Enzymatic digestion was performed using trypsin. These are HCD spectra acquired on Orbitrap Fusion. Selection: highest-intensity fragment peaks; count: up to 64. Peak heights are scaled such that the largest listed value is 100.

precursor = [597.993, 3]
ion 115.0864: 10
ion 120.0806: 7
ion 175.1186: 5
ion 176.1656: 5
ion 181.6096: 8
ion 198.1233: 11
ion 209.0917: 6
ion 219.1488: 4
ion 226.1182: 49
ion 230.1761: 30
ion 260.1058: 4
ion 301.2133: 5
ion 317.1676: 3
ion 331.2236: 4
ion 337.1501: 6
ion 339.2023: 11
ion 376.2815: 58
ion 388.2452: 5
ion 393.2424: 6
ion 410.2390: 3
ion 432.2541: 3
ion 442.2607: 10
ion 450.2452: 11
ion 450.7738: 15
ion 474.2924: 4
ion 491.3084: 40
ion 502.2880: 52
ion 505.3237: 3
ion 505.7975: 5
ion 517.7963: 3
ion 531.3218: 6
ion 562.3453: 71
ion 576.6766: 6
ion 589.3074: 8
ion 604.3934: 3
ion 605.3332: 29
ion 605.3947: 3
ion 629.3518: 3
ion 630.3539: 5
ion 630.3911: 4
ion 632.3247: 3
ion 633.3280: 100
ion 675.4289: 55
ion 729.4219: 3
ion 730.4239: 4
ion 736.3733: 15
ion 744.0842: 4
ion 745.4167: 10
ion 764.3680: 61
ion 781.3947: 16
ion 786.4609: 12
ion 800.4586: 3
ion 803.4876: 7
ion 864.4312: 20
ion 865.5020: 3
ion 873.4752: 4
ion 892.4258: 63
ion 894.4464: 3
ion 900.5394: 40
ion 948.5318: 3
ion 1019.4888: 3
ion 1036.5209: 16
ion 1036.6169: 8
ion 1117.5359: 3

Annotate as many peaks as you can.
b4 (633.3280), y3 (562.3453), b6 (892.4258), b5 (764.3680), y1 (376.2815), y4 (675.4289), b3 (502.2880), internal QP (226.1182), y6 (900.5394), y2 (491.3084), a4 (605.3332), a6 (864.4312), y6²⁺ (450.7738), a5 (736.3733), y5-NH3 (786.4609), internal QP-CO (198.1233), y6-NH3²⁺ (442.2607), y5 (803.4876), y5-H2O²⁺ (393.2424), b2 (388.2452), y7-H2O²⁺ (505.7975), a3 (474.2924), b1 (331.2236), b8 (1117.5359)

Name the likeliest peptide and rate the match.
(tmt)-TGNMMQPQLADK(tmt), 99%